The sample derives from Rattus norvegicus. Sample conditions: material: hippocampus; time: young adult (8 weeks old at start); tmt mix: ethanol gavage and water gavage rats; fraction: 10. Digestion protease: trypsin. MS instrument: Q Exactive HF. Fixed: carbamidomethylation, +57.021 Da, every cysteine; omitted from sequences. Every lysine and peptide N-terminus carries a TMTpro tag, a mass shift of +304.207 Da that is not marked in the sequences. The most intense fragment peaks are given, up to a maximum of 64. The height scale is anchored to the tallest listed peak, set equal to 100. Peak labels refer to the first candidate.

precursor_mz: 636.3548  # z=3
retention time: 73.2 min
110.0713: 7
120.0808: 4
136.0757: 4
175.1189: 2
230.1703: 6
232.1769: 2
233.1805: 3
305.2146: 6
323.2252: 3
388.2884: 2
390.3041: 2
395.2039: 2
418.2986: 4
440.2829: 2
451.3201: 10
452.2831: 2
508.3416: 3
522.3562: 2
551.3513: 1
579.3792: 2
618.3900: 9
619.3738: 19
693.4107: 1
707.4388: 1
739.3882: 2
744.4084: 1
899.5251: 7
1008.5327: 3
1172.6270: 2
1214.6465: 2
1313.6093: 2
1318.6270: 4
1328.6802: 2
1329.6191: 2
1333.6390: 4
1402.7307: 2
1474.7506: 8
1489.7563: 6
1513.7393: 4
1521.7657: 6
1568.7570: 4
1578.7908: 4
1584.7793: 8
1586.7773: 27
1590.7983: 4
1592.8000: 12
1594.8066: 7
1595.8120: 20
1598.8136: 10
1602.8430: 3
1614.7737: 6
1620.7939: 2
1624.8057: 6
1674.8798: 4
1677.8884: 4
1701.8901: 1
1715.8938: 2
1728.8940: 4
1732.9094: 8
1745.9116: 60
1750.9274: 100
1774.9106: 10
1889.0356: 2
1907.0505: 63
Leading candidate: none found